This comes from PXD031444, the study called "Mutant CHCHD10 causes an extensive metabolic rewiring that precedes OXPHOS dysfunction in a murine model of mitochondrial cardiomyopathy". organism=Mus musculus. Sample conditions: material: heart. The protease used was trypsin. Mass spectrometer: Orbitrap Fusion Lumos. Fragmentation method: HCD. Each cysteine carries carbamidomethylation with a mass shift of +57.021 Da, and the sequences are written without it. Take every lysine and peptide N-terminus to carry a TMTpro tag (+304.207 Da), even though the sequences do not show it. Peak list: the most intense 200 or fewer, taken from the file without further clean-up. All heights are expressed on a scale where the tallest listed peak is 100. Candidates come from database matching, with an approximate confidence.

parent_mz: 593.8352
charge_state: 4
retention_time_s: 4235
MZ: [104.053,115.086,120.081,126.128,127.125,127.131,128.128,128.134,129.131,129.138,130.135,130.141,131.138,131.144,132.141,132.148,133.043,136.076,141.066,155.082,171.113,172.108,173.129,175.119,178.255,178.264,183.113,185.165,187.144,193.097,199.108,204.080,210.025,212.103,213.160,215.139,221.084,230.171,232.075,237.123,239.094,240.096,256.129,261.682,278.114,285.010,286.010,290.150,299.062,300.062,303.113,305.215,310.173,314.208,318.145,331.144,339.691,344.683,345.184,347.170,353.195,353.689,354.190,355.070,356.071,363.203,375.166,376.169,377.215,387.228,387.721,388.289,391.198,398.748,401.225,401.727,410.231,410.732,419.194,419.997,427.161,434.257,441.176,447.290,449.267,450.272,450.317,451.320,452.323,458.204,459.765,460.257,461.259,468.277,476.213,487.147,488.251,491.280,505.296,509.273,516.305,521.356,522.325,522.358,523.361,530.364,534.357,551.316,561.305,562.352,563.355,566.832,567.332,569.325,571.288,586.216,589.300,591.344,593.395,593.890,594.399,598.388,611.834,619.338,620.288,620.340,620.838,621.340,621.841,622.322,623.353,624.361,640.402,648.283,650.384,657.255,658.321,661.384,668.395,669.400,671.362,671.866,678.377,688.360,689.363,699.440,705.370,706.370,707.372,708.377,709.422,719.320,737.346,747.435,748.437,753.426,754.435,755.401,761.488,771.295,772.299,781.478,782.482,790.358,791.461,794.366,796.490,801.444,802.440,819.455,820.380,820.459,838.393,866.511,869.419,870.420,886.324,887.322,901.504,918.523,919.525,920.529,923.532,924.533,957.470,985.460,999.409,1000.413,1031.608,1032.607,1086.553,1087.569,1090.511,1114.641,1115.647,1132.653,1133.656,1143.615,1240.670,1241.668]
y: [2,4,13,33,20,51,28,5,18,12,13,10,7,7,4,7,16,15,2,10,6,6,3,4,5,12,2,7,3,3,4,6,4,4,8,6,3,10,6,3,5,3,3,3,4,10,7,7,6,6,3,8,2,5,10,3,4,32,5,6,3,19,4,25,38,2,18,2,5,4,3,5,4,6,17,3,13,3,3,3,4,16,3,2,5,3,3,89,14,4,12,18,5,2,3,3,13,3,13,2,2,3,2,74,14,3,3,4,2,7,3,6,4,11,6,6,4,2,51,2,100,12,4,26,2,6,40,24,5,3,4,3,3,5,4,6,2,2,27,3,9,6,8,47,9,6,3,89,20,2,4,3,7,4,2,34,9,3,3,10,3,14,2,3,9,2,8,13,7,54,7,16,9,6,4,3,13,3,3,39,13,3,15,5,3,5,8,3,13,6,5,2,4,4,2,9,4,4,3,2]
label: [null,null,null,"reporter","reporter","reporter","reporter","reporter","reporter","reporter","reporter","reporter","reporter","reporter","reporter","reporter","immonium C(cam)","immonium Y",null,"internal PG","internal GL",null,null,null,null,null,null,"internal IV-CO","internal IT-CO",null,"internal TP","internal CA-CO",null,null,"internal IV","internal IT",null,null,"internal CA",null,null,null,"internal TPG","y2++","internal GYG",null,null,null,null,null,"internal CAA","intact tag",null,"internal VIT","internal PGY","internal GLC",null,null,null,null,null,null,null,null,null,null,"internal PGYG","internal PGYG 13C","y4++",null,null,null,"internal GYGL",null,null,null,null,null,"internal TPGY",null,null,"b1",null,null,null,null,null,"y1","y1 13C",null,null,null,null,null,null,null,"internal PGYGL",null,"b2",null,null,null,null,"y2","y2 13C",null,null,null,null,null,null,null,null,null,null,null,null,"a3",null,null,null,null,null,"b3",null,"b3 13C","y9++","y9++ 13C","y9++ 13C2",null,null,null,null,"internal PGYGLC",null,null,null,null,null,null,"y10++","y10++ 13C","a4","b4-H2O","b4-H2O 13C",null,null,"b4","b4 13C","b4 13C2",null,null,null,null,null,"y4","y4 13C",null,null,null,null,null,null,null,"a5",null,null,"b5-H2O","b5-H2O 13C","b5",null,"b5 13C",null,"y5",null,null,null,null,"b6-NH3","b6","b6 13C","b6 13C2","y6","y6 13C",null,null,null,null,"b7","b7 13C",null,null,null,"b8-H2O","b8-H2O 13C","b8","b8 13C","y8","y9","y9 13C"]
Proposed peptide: EANSIVITPGYGLCAAK
Match probability: 99%
Lower-ranked matches: n/a
Mass error: +2.1 ppm | Intensity explained: 59% | Bonds covered: 14 of 16 | From protein: NAD(P) transhydrogenase, mitochondrial (Nnt, Q61941) | Taxon: Mus musculus | Measured neutral mass: 2371.312 Da | Residues the ladder does not order: G10-Y11, C14-A15
Apparently also in the isolation window: SGLQGYDMSTFIR, 3+, precursor 593.64. Ions: y1 at 175.119; b2 at 449.267; b3 at 562.352; y5 at 623.353; b5 at 747.435; y7 at 869.419